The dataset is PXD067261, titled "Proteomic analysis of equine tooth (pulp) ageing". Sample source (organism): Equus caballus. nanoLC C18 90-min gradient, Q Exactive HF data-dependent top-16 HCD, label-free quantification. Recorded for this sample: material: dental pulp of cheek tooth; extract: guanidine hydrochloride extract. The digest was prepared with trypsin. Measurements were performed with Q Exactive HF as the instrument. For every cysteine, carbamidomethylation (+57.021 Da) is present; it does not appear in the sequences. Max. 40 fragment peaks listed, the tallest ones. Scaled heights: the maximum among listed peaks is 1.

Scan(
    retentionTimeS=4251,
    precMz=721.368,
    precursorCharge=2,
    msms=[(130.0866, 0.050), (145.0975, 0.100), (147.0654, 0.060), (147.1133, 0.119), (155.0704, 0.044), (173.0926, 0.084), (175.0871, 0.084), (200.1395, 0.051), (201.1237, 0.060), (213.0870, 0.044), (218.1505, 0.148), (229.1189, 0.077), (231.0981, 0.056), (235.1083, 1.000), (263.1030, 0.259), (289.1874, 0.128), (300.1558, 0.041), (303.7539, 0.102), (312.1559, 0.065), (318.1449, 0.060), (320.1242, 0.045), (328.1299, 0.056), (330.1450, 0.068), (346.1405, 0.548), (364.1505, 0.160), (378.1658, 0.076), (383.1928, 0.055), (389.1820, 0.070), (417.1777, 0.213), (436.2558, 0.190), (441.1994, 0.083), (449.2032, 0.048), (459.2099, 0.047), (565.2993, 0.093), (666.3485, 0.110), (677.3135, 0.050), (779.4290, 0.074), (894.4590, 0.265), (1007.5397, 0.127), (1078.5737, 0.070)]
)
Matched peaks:
| m/z | ion |
|---|---|
| 147.1133 | y1 +K |
| 218.1505 | y2 +A |
| 289.1874 | y3 +A |
| 436.2558 | y4 +F |
| 565.2993 | y5 +E |
| 666.3485 | y6 +T |
| 779.4290 | y7 +L |
| 894.4590 | y8 +D |
| 1007.5397 | y9 +I |
| 1078.5737 | y10 +A |
| 263.1030 | b2 +DF |
| 364.1505 | b3 +T |
| 130.0866 | y1-NH3 |
| 200.1395 | y2-H2O |
| 201.1237 | y2-NH3 |
| 346.1405 | b3-H2O |
| 417.1777 | b4-H2O |
| 235.1083 | a2 |
| 145.0975 | internal TA-CO |
| 173.0926 | internal TA |
| 213.0870 | internal TE-H2O |
| 229.1189 | internal ID |
| 231.0981 | internal TE |
| 300.1558 | internal AID |
| 378.1658 | internal TEF |
| 449.2032 | internal TEFA |
| 459.2099 | internal DLTE |
Proposed sequence: DFTAIDLTEFAAK, 0.99
PTMs: none | Molecular formula: C66H100N14O22 | Monoisotopic mass: 1440.7137 Da | Share of listed intensity explained: 83% | Protein match: Mitochondrial 3-ketoacyl-CoA thiolase-like protein (ACAA2, K9K2H8) | Taxon: Equus caballus | Measured neutral mass: 1440.721 Da